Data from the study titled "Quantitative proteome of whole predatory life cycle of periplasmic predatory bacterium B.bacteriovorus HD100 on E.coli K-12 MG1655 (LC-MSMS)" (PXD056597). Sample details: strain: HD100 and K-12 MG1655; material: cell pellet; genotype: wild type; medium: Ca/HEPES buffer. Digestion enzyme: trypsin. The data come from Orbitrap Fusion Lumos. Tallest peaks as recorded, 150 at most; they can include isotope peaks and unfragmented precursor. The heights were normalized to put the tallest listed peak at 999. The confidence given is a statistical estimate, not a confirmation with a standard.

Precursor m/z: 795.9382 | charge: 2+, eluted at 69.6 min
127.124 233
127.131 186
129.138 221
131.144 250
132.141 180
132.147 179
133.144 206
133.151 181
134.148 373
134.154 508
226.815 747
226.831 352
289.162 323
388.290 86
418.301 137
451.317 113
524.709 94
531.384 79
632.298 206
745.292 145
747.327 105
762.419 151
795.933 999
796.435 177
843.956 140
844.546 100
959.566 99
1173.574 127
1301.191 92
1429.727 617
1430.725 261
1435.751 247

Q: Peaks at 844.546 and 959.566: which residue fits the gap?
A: The spacing comes out at 115.020. That corresponds to aspartate (D), residue mass 115.027.

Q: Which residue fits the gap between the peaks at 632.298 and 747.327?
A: Here the gap is 115.029, a match for aspartate (D) with its residue mass of 115.027.

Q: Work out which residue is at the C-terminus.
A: Arginine, symbol R.

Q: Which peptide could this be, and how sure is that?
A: (tmtpro)-ILVVDDVEDNR (near certain, 99%)

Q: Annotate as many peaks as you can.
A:
  795.933 precursor++
  134.154 reporter
  134.148 reporter
  289.162 y2+
  131.144 reporter
  127.124 reporter
  129.138 reporter
  632.298 y5+
  133.144 reporter
  127.131 reporter
  133.151 reporter
  132.141 reporter
  132.147 reporter
  796.435 precursor++ isotope
  418.301 b1+
  1173.574 y10+
  747.327 y6+
  844.546 b5+
  959.566 b6+
  531.384 b2+